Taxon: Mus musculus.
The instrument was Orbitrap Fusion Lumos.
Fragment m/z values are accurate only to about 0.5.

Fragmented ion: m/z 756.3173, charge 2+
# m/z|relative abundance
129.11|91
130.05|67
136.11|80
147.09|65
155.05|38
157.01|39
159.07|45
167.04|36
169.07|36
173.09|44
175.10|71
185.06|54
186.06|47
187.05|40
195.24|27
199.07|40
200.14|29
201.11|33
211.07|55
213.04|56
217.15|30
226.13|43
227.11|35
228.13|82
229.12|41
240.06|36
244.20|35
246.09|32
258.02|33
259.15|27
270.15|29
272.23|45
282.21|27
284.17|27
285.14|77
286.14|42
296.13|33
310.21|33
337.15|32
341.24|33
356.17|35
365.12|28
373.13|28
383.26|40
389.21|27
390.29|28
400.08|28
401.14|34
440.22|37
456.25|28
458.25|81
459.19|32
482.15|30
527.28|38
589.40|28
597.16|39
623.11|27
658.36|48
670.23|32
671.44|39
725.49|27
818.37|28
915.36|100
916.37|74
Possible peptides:
1. VQGVDPGCMS[Phospho]PDVK [almost certain, 99%]
Modified residues: phosphorylation on S10; Molecular formula: C59H99N16O24PS2; Calculated monoisotopic mass: 1510.6197 Da; Precursor mass error: +0.2 ppm; Share of listed intensity explained: 25%; Bonds covered: 5 of 13; Species: Mus musculus; Precursor neutral mass: 1510.620 Da; Order taken from the database: V1-Q2, V4-S10, P11-D12
Ions assigned: 915.36 is y9-H3PO4+, 129.11 is y1-H2O+, 228.13 is b2+, 458.25 is y4+, 285.14 is b3+, 147.09 is y1+, 211.07 is b2-NH3+, 527.28 is y5-H3PO4+, 246.09 is y2+, 459.19 is y4+ iso1, 818.37 is y8-H3PO4+